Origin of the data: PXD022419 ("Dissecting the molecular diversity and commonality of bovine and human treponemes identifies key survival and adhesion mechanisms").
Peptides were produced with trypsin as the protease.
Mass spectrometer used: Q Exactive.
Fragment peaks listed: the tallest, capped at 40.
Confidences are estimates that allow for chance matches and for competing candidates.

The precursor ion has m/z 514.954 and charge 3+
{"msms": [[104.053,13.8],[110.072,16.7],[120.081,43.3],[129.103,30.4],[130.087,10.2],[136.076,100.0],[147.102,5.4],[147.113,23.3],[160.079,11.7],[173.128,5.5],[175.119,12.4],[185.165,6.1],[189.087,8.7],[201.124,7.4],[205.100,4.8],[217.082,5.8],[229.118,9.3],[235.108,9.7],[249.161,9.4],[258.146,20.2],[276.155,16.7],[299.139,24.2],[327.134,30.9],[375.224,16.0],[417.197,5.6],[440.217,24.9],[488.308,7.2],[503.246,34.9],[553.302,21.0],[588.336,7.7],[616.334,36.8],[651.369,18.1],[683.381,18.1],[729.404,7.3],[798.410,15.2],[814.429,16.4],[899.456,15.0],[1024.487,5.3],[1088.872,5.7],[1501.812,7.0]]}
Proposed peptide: KASTDIIYYLVEK, near certain
Intensity explained: 69%
Backbone bonds with an ion: 8 of 12
Protein match: Ankyrin repeat-containing protein (TPE_0240, S6A2J8)
Neutral mass: 1541.840 Da
Assignments: y1 +K = 147.113; y2 +E = 276.155; y3 +V = 375.224; y4 +L = 488.308; y5 +Y = 651.369; y6 +Y = 814.429; b5 = 503.246; b6 +I = 616.334; y1-H2O = 129.103; y1-NH3 = 130.087; y2-H2O = 258.146; a6 = 588.336; int. ST = 189.087; int. DI-CO = 201.124; int. TD = 217.082; int. DI = 229.118; int. YY-CO = 299.139; int. YY = 327.134; int. STDI = 417.197; int. IYY = 440.217; int. IIYY = 553.302; imm Y = 136.076